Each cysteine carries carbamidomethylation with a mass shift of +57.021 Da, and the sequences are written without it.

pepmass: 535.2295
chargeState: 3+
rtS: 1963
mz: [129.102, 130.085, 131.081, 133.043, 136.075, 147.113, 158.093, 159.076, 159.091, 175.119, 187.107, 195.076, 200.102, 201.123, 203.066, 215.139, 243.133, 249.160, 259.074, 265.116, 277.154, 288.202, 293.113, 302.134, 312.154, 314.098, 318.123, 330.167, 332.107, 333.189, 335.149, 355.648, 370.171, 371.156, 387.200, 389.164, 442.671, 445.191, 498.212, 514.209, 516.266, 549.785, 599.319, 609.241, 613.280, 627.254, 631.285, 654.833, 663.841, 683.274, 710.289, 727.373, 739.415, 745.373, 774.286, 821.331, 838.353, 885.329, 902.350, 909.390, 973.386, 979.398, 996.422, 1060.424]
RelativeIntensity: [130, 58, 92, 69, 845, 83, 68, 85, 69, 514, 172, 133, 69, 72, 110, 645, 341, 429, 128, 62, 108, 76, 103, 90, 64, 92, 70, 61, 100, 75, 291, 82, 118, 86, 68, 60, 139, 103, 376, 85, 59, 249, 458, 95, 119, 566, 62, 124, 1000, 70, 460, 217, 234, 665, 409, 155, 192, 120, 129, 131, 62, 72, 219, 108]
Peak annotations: y1 +R at 175.119; y2 +C at 335.149; y3 +Y at 498.212; y4 +E at 627.254; y5 +M[Oxidation] at 774.286; y6 +Q at 902.350; y7 +A at 973.386; y8 +S at 1060.424; b2 +LE at 243.133; b3 +S at 330.167; b4 +D at 445.191; b6 +VS at 631.285; y1-NH3 at 158.093; y2-NH3 at 318.123; y4-H2O at 609.241; y5-CH4SO at 710.289; y6-CH4SO at 838.353; y6-NH3 at 885.329; y6-H2O^2 at 442.671; y7-CH4SO at 909.390; y8-CH4SO at 996.422; b3-H2O at 312.154; b6-H2O at 613.280; a2 at 215.139; int SA-CO at 131.081; int SA at 159.076; int VS at 187.107; int AQ at 200.102; int SD at 203.066; int EY-CO at 265.116; int EY at 293.113; int SDV at 302.134; int ESD-H2O at 314.098; int ESD at 332.107; int SDVS at 389.164; immonium C(cam) at 133.043; immonium Y at 136.075
Likeliest peptide: LESDVSAQM[Oxidation]EYCR
Certainty: confident
Modified residues: oxidation on M9
Calculated monoisotopic mass: 1602.6654 Da
Precursor mass error: +0.8 ppm
Neutral mass: 1602.667 Da

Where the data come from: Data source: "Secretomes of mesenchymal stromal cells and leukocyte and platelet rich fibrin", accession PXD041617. The origin of the sample is Homo sapiens. The sample: material: L-PRF conditioned medium; extract: conditioned medium, 3 kDa ultrafiltration. The digestion used trypsin. Which instrument and fragmentation? LTQ Orbitrap Elite and HCD.